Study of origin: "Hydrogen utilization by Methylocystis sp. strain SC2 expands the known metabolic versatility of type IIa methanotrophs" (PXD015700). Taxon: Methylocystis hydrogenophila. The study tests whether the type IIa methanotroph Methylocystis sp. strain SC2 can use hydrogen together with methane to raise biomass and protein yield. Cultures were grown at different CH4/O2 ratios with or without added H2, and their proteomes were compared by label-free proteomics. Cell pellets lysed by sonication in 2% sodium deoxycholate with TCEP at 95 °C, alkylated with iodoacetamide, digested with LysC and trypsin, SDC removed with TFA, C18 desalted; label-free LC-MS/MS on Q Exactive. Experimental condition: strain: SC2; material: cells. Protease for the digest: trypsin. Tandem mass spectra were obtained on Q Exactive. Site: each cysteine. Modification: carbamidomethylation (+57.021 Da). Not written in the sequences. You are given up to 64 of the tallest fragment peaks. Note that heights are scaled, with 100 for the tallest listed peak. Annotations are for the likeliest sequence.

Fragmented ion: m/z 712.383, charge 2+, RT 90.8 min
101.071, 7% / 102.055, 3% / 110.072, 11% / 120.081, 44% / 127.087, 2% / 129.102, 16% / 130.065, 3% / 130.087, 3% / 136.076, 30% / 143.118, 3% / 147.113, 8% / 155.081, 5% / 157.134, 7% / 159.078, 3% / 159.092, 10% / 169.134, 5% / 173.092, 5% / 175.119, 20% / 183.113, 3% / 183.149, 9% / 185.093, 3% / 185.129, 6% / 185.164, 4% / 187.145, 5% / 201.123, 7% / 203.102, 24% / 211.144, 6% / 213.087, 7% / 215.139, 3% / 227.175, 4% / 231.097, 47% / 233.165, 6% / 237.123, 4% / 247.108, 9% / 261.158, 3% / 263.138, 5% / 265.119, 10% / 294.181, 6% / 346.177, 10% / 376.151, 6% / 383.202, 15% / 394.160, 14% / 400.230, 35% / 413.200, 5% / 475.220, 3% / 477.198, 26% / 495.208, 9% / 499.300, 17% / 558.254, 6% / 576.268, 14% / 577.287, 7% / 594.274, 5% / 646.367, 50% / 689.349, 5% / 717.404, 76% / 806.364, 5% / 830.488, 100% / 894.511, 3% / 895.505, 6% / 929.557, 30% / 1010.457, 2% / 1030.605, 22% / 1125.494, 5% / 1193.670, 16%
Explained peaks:
- 175.119: y1
- 400.230: y4
- 499.300: y5
- 646.367: y6
- 717.404: y7
- 830.488: y8
- 929.557: y9
- 1030.605: y10
- 1193.670: y11
- 231.097: b2
- 394.160: b3
- 495.208: b4
- 594.274: b5
- 383.202: y4-NH3
- 213.087: b2-H2O
- 376.151: b3-H2O
- 477.198: b4-H2O
- 576.268: b5-H2O
- 689.349: b6-H2O
- 203.102: a2
- 127.087: int(PG-CO)
- 155.081: int(PG)
- 157.134: int(LA-CO)
- 183.113: int(TV-H2O)
- 185.129: int(LA)
- 201.123: int(TV)
- 237.123: int(YT-CO)
- 247.108: int(YT-H2O)
- 265.119: int(YT)
- 102.055: imm E
- 120.081: imm F
- 136.076: imm Y
Plausible peptides:
1. TEYTVLAFVPGAR: 99%
Theoretical neutral mass: 1422.7507 Da | Intensity explained: 79% | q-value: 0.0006 | Measured neutral mass: 1422.751 Da